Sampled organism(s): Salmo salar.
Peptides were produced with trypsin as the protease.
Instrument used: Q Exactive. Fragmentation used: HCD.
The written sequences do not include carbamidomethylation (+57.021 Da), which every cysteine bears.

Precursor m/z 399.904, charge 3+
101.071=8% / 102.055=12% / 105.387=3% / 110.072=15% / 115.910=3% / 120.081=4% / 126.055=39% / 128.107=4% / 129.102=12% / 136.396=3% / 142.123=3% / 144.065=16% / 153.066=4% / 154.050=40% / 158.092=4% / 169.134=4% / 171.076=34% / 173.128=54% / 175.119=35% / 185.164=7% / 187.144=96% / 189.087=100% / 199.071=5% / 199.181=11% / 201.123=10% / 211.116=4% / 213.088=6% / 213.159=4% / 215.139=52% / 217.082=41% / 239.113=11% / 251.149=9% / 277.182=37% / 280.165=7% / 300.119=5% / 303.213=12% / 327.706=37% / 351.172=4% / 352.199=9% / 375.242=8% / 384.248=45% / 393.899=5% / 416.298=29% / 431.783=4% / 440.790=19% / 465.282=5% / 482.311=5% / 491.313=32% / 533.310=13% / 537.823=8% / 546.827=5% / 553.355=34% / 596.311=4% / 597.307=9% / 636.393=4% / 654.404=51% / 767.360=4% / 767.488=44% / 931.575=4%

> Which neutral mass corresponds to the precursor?
Taking the proton mass 1.00728 off the m/z and then multiplying by 3 gives 1196.690 Da.

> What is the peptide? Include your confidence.
SETLLTHLKR
ID confidence: confident
Next best: -

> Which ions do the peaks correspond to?
102.055 (immonium E); 110.072 (immonium H); 158.092 (y1-NH3); 175.119 (y1); 187.144 (internal TL-CO); 189.087 (a2); 199.071 (b2-H2O); 215.139 (internal TL); 217.082 (b2); 239.113 (internal TH); 251.149 (internal HL); 277.182 (y4^2); 300.119 (b3-H2O); 303.213 (y2); 327.706 (y5^2); 352.199 (internal LTH); 375.242 (y6-H2O^2); 384.248 (y6^2); 393.899 (prec-H2O^3); 416.298 (y3); 431.783 (y7-H2O^2); 440.790 (y7^2); 465.282 (internal LLTH); 482.311 (y8-H2O^2); 491.313 (y8^2); 546.827 (y9-H2O^2); 553.355 (y4); 636.393 (y5-H2O); 654.404 (y5); 767.488 (y6)

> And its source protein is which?
Transcobalamin-2 (TCO2, B5X3C2), residues 121 to 130.

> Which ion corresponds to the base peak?
m/z 189.087 is due to a2, that is, the first 2 residues (SE), charge 1+, minus CO.

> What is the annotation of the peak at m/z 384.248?
Ion y6^2 is the peak at m/z 384.248: the last 6 residues (LTHLKR), charge 2+.